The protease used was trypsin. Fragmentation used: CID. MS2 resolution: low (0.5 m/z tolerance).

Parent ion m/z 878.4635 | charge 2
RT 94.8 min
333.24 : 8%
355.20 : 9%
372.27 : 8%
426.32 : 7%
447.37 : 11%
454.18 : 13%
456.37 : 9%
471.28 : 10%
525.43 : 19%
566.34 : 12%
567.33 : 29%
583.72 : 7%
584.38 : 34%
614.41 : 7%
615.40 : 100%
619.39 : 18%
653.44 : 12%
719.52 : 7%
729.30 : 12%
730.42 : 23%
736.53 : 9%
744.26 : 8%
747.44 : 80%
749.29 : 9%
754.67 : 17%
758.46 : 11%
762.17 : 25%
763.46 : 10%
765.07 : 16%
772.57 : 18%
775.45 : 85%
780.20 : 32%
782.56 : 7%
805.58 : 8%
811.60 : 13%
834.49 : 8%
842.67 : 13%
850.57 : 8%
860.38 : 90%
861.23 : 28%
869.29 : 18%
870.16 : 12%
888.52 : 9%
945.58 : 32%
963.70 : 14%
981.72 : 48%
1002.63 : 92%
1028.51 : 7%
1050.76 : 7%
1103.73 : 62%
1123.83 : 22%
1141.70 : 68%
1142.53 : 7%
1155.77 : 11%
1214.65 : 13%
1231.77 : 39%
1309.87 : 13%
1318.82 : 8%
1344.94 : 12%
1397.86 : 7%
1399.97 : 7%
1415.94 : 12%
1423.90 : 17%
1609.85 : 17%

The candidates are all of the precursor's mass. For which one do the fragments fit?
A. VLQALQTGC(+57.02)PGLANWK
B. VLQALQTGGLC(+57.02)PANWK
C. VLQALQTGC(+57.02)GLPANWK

Choice B, VLQALQTGGLC(+57.02)PANWK.

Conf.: near certain, 99%
Peak assignments:
333.24 → y2 +WK
447.37 → y3 +N
615.40 → y5 +PA
775.45 → y6 +C(+57.02)
888.52 → y7 +L
945.58 → y8 +G
1002.63 → y9 +G
1103.73 → y10 +T
1231.77 → y11 +Q
1344.94 → y12 +L
1415.94 → y13 +A
772.57 → y14(2+) +Q
525.43 → b5
653.44 → b6 +Q
754.67 → b7 +T
811.60 → b8 +G
981.72 → b10 +GL
1141.70 → b11 +C(+57.02)
1309.87 → b13 +PA
1423.90 → b14 +N
1609.85 → b15 +W
758.46 → y6-NH3
1214.65 → y11-NH3
1397.86 → y13-H2O
763.46 → y14-H2O(2+)
736.53 → b7-H2O
850.57 → b9-H2O
963.70 → b10-H2O
1142.53 → b11 iso1